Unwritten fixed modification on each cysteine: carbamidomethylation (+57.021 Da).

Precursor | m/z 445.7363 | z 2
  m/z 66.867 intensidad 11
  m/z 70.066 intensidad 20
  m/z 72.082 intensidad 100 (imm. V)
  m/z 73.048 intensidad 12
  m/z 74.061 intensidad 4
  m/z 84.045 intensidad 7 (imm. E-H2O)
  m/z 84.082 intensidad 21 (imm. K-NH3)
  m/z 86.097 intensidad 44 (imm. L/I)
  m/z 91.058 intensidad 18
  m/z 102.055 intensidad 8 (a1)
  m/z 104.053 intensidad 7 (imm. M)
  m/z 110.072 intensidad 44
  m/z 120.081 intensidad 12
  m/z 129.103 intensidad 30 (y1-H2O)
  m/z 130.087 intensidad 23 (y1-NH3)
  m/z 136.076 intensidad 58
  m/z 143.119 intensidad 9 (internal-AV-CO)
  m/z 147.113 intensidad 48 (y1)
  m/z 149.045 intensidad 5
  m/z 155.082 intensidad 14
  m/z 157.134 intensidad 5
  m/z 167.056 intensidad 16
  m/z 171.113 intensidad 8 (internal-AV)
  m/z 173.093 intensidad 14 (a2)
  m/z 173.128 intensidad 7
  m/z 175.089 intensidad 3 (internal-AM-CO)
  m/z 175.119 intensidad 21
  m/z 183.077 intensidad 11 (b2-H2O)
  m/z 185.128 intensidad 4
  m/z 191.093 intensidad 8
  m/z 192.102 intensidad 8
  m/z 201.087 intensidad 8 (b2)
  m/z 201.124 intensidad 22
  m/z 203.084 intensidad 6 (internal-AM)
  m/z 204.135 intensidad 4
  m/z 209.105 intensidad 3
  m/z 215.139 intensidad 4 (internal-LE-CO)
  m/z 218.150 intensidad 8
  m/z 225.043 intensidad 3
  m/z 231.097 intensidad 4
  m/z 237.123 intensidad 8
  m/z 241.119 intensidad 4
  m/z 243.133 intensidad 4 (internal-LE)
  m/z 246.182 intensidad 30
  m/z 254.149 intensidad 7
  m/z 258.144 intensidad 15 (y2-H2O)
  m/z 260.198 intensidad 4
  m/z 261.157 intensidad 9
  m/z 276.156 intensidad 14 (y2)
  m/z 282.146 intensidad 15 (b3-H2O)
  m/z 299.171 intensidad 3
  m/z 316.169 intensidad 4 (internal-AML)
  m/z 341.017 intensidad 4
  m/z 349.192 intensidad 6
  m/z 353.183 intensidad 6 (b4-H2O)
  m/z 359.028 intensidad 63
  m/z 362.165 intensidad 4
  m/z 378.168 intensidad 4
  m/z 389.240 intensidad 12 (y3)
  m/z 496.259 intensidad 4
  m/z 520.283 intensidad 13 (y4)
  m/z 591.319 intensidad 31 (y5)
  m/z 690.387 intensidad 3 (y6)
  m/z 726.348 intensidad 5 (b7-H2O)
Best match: EAVAMLEK (99%)
Calculated monoisotopic mass: 889.4579 Da
Mass error: +0.2 ppm
Cleavages seen: 6 of 7
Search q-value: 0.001
Taxon: Streptomyces rimosus
Order taken from the database: E1-A2

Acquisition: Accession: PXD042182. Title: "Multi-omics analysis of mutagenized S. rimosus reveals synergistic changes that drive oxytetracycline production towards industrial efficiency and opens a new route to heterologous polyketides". The biological source of the sample is Streptomyces rimosus subsp. rimosus. The enzyme used for digestion was trypsin. For these measurements the instrument was Q Exactive HF. The peak lists were processed by MaxQuant, which moves fragments of known charge to their 1+ m/z.